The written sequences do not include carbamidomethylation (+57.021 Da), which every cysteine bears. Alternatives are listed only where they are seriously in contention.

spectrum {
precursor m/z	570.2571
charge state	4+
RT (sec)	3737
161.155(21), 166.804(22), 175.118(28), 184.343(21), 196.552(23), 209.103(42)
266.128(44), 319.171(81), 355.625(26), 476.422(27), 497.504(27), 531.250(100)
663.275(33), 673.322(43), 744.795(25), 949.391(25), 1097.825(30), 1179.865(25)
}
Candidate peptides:
- AHHDFGHFYGSSYVAAPDGSR - good
Modifications: none; Molecular formula: C102H136N30O31; Theoretical neutral mass: 2276.9988 Da; Explained intensity: 58%; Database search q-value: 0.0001; Species: Sparus aurata
Assignments:
- y5, 531.250
- y3, 319.171
- y5(2+), 266.128
- y7, 673.322
- b2, 209.103
- b12-18(2+), 663.275
- y1, 175.118

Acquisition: The sample derives from Sparus aurata. The sample: material: liver; trial: overcrowding; time: 54 days. Proteolytic enzyme: trypsin. Instrument = Q Exactive.